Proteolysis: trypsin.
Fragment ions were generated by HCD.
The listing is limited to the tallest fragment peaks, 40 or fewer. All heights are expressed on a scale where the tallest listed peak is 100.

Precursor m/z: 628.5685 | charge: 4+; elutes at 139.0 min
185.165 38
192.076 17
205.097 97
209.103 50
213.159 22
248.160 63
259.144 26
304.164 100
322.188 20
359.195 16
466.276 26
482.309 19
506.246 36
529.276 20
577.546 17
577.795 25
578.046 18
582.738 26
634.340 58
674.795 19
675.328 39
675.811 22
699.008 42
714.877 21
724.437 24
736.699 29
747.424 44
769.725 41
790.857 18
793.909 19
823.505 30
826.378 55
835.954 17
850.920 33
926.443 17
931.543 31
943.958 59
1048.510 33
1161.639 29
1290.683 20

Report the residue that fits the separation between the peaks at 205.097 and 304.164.
The separation is 99.067, consistent with valine (V) at residue mass 99.068.

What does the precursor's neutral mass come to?
2510.245 Da. Working: subtract the proton mass 1.00728 from the m/z, then multiply by 4.

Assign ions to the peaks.
248.16 is y2 +TK, 506.25 is y4 +EE, 634.34 is y5 +K, 747.42 is y6 +I, 931.54 is y8 +AL, 466.28 is y8 2+, 1161.64 is y10 +TE, 1290.68 is y11 +E, 529.28 is y14 3+ +GTH, 850.92 is y15 2+ +D, 943.96 is y16 2+ +W, 675.33 is y17 3+ +H, 699.01 is y18 3+ +A, 736.70 is y19 3+ +I, 769.73 is y20 3+ +V, 577.55 is y20 4+, 205.10 is b2 +GF, 304.16 is b3 +V, 926.44 is b8, 675.81 is b12 2+, 790.86 is b14 2+ +TE, 826.38 is b15 2+ +A, 359.20 is y3-H2O, 185.17 is int VI-CO, 209.10 is int AH, 213.16 is int VI, 322.19 is int IAH, 577.80 is y20 4+ M+1, 578.05 is y20 4+ M+2

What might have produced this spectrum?
GFVIAHWDGTHETEALIKEETK, probability 0.99